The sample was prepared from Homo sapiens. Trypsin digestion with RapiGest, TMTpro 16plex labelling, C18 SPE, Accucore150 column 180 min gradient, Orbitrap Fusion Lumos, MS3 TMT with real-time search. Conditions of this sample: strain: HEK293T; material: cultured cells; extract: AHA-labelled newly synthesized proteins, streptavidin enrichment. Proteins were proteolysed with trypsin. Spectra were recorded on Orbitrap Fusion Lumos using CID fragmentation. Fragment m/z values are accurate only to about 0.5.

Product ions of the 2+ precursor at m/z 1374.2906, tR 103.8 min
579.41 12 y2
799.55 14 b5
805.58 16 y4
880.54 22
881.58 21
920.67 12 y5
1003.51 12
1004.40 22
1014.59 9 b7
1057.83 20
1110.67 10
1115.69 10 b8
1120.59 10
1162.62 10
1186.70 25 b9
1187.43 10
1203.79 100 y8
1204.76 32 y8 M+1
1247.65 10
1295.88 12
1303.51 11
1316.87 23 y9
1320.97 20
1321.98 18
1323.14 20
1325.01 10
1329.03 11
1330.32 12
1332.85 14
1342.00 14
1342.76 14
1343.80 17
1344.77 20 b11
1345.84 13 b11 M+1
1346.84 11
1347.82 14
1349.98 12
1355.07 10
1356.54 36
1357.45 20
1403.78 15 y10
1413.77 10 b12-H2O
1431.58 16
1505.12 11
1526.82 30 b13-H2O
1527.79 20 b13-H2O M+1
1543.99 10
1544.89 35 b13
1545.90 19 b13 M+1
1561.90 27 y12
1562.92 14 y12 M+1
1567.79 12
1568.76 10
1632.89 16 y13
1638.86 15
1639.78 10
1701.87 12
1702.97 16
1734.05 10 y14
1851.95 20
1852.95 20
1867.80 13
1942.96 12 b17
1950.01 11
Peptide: [TMTpro]-APLNVTNTAGTSLPSVDLLQK[TMTpro]
Confidence: 99%
Mods: a TMTpro tag on the N-terminus and a TMTpro tag on K21; Precursor mass error: -2.2 ppm; Bonds covered: 10 of 20; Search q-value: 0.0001; Species: Homo sapiens; Neutral mass: 2746.567 Da; Residues whose order the peaks leave open: A1-V5, T6-N7, G10-T11, P14-V16, Q20-K21